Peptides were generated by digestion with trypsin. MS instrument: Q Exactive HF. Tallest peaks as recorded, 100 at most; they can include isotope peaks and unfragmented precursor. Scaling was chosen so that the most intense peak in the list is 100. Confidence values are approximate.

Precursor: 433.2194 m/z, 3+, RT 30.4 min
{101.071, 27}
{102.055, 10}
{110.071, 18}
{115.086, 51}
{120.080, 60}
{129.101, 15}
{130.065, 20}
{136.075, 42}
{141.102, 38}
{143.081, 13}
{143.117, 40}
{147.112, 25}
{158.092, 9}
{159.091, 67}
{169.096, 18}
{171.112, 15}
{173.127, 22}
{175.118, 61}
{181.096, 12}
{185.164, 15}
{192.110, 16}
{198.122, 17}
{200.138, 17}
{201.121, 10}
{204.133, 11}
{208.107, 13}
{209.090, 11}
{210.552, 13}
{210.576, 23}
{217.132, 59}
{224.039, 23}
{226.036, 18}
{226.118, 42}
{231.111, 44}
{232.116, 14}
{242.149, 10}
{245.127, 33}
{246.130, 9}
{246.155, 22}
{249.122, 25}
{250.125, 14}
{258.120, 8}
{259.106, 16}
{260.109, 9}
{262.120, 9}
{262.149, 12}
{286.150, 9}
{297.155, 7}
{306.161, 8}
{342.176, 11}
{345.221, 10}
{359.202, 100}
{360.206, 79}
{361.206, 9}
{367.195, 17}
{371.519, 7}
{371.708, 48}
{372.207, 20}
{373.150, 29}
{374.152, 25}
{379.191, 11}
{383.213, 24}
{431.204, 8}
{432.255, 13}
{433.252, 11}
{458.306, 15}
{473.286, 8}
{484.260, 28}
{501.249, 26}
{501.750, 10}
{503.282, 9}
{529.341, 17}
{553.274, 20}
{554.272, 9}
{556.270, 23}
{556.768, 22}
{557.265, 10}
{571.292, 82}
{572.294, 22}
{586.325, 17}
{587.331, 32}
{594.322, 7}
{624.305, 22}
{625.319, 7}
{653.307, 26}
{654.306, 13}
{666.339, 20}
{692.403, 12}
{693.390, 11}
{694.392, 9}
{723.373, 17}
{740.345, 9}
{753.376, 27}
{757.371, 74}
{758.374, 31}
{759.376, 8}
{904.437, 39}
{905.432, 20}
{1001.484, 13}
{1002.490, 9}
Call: APQPFWSTHAR
Estimated probability: 99%
Chemical formula: C60H84N18O15
Theoretical neutral mass: 1296.6364 Da
Error: +0.0 ppm
Intensity explained: 37%
Cleavages seen: 9 of 10
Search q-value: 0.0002
Observed mass: 1296.636 Da
Residues whose order the peaks leave open: A1-P2
Annotated peaks: 571.292 = y5, 757.371 = y6, 159.091 = imm. W, 175.118 = y1, 120.080 = imm. F, 904.437 = y7, 141.102 = a2, 758.374 = y6 iso1, 484.260 = y4, 101.071 = imm. Q, 501.249 = y8^2, 383.213 = y3, 556.270 = y9-18^2, 246.155 = y2, 556.768 = y9-18^2 iso1, 572.294 = y5 iso1, 905.432 = y7 iso1, 110.071 = imm. H, 169.096 = b2, 192.110 = y3^2, 1001.484 = y8, 379.191 = y6^2, 557.265 = y9-18^2 iso2, 501.750 = y8^2 iso1, 1002.490 = y8 iso1, 286.150 = y5^2, 158.092 = y1-17, 740.345 = y6-17, 431.204 = int(PFW), 759.376 = y6 iso2, 297.155 = b3